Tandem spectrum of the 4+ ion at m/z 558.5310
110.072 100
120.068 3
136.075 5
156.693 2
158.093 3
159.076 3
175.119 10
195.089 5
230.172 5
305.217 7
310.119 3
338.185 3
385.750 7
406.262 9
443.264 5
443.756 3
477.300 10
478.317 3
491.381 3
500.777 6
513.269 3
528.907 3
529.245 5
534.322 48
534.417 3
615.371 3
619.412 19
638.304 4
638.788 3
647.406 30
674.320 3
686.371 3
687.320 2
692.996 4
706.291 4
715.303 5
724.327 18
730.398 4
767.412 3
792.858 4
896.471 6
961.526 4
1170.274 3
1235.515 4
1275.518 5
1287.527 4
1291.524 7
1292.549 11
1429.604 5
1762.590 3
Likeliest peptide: [+304.2071]-TAGIHGDC[+57.0215]DDDK[+304.2071]YR (confident, 99%)
Molecular formula: C81[13C]14H149N23[15N]4O32S; Calculated monoisotopic mass: 2230.0934 Da; Explained intensity: 72%; Bonds covered: 11 of 13; Measured neutral mass: 2230.095 Da; Order not shown by the fragments: G6-D7, C8-D9
Interpreted peaks: 110.072 -> imm H, 534.322 -> b3, 647.406 -> b4, 619.412 -> a4, 724.327 -> y9(2+), 175.119 -> y1, 477.300 -> b2, 406.262 -> b1, 385.750 -> y3(2+), 305.217 -> intact tag, 500.777 -> y5(2+), 136.075 -> imm Y, 529.245 -> y10(3+) isotope, 443.264 -> y4(2+), 195.089 -> internal HG, 792.858 -> y10(2+), 638.304 -> y7(2+), 158.093 -> y1-NH3, 528.907 -> y10(3+), 338.185 -> y2

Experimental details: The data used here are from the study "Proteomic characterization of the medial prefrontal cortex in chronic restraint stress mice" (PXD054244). The sample analysed here came from Mus musculus. The sample: material: medial prefrontal cortex. Protease used: trypsin. The instrument in this experiment was Orbitrap Fusion Lumos.